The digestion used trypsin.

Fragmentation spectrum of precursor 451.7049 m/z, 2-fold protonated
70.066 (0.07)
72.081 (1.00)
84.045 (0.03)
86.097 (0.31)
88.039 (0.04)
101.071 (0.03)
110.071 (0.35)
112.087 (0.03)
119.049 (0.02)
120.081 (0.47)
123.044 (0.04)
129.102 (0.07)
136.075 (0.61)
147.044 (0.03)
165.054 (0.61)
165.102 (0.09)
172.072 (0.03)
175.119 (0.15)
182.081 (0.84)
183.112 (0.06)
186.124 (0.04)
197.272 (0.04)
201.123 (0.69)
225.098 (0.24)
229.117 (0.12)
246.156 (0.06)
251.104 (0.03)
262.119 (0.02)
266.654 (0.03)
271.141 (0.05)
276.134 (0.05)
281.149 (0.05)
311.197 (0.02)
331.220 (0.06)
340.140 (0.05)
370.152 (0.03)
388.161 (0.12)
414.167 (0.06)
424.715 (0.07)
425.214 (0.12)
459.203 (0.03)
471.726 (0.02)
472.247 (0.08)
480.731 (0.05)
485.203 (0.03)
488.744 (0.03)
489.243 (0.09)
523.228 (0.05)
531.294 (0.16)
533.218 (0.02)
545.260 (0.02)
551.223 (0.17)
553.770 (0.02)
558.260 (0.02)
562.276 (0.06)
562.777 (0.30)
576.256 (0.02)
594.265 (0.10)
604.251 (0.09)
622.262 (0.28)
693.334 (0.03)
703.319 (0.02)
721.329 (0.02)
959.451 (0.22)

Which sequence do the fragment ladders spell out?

The uncharged mass of the precursor at m/z 451.7049 (2+) is 901.395 Da.

b ions, from the N-terminus, starting at a proton (1.007):
b2 225.098: +224.091 = perhaps H + S (order unknown)
b3 388.161: +163.063 = Y
b4 551.223: +163.062 = Y
b5 622.262: +71.039 = A
b6 721.329: +99.067 = V
Gap between the last b ion and the whole peptide (MH+, less water): 163.06 = Y

Reading, N- to C-terminus: <gap 224.091>YYAVY (unresolved stretches are given as masses).

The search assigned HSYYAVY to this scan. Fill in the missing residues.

- HS: calculated 224.091, observed 224.091
Calculated mass 901.397 Da; observed 901.395 Da.

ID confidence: confident, 98%
Peak identities: 72.081 [immonium V], 110.071 [immonium H], 136.075 [immonium Y], 182.081 [y1+], 225.098 [b2+], 251.104 [int SY], 281.149 [y2+], 370.152 [b3-H2O+], 388.161 [b3+], 414.167 [int SYY], 485.203 [int SYYA], 523.228 [a4+], 533.218 [b4-H2O+], 551.223 [b4+], 594.265 [a5+], 604.251 [b5-H2O+], 622.262 [b5+], 693.334 [a6+], 703.319 [b6-H2O+], 721.329 [b6+]